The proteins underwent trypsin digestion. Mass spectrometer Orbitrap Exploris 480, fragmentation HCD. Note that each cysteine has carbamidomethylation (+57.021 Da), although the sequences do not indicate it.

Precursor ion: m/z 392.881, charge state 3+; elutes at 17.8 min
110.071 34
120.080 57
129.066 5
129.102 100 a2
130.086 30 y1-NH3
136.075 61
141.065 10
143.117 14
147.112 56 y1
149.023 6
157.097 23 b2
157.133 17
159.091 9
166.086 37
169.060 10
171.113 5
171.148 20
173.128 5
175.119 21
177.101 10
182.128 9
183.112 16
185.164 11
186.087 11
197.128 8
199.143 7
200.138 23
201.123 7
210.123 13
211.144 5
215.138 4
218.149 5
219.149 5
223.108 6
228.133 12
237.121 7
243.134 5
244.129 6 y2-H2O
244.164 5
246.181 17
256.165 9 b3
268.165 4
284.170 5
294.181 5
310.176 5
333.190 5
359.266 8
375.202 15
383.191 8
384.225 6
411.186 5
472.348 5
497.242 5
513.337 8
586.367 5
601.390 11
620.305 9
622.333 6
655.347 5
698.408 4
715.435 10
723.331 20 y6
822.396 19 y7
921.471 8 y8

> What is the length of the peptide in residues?
A total of 11 residues.

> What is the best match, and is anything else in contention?
VGVVVSDKMDK
Certainty: firm, 99%

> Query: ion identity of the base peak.
At m/z 129.102: a2, corresponding to the first 2 residues (VG), charge 1+, minus CO.

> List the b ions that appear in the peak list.
b2 and b3.

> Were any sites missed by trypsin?
Yes: after K8 (1 in all).